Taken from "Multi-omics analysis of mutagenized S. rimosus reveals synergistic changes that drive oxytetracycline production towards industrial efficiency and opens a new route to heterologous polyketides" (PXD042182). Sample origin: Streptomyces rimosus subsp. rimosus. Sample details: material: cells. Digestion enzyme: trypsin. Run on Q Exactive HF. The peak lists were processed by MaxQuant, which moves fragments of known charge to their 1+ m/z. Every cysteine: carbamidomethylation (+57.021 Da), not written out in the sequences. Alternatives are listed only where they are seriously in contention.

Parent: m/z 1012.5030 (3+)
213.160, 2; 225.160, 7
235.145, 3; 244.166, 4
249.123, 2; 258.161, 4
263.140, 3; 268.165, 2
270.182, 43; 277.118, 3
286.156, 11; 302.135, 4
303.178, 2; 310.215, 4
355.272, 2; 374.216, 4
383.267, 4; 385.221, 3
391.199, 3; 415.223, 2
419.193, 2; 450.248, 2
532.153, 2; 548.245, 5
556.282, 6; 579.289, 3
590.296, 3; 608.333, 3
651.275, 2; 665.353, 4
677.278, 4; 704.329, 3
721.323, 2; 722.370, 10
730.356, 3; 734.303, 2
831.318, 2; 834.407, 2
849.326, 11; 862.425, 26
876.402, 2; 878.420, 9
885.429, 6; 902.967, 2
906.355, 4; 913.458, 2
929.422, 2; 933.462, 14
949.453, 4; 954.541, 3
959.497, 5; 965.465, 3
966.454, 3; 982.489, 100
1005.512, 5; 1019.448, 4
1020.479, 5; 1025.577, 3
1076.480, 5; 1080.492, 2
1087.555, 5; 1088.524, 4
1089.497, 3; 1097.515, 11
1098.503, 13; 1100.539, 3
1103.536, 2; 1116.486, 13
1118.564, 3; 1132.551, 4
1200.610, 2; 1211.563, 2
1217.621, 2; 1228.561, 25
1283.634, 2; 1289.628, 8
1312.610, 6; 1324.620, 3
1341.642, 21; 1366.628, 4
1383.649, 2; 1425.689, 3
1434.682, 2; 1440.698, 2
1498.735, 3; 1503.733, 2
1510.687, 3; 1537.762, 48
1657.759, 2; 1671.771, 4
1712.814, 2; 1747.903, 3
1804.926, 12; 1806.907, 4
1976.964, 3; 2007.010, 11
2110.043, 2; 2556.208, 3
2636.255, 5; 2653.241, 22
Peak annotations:
213.16 internal-VL
268.17 internal-GPL
270.18 b(3)
286.16 y(2)-NH3
303.18 y(2)
310.22 internal-VLP
355.27 a(4)
374.22 y(3)
383.27 b(4)
419.19 internal-PTGY
556.28 internal-PVLMD
608.33 y(5)
665.35 y(6)
677.28 internal-PTGYEE
722.37 y(7)
885.43 y(8)
902.97 y(17)(2+)
965.47 y(9)-NH3
982.49 y(9)
1080.49 y(10)-NH3
1097.52 y(10)
1228.56 y(11)
1324.62 y(12)-NH3
1341.64 y(12)
1383.65 y(26)(2+)
1440.70 y(13)
1498.74 b(15)
1537.76 y(14)
1747.90 y(16)
1804.93 y(17)
1976.96 y(19)
2556.21 y(24)
2636.26 y(25)-NH3
2653.24 y(25)
Hits:
1) AVVLPTGYEEGDGPLPVLMDPYGGPHAQR [secure, 99%]
Modifications: none; Mass error: +0.4 ppm; Matched intensity: 57%; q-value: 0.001; Source protein: Prolyl tripeptidyl peptidase (ptpA1, A0ABY3Z0H3); Location: 478-506; Precursor neutral mass: 3034.487 Da; Residues the ladder does not order: A1-V3, T6-E10, G11-D12, P14-L15, P25-H26, Q28-R29